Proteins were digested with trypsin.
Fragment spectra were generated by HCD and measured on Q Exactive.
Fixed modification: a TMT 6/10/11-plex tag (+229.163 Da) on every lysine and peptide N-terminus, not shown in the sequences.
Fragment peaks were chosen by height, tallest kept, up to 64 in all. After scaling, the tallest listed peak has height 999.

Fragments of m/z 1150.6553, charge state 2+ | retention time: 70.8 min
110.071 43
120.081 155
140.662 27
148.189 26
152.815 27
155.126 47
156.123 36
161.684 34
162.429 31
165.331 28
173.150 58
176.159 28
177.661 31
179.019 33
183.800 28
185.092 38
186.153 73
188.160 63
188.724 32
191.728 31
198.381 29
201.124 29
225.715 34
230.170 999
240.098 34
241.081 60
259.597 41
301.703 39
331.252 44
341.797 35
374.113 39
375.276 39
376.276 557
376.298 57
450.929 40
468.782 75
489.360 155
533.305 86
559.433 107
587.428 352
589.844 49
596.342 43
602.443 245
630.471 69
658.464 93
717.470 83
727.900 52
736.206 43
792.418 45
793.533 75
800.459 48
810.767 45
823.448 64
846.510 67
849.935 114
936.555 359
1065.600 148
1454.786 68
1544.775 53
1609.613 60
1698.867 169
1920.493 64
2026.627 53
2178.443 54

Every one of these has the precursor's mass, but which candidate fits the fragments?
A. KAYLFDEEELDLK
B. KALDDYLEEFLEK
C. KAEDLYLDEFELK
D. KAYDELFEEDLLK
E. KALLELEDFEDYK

D: KAYDELFEEDLLK. The b and y ions that match come to 9 for A, 3 for B, 5 for C, 15 for D and 3 for E.

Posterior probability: 99%
Explained peaks:
- 376.28: y1+ +K
- 489.36: y2+ +L
- 602.44: y3+ +L
- 717.47: y4+ +D
- 846.51: y5+ +E
- 587.43: b1+ +K
- 658.46: b2+ +A
- 936.56: b4+ +YD
- 1065.60: b5+ +E
- 589.84: b6++ +L
- 1454.79: b8+ +FE
- 727.90: b8++
- 792.42: b9++ +E
- 1698.87: b10+ +D
- 849.94: b10++
- 559.43: a1+
- 630.47: a2+
- 793.53: a3+
- 120.08: immonium F
- 230.17: cleaved tag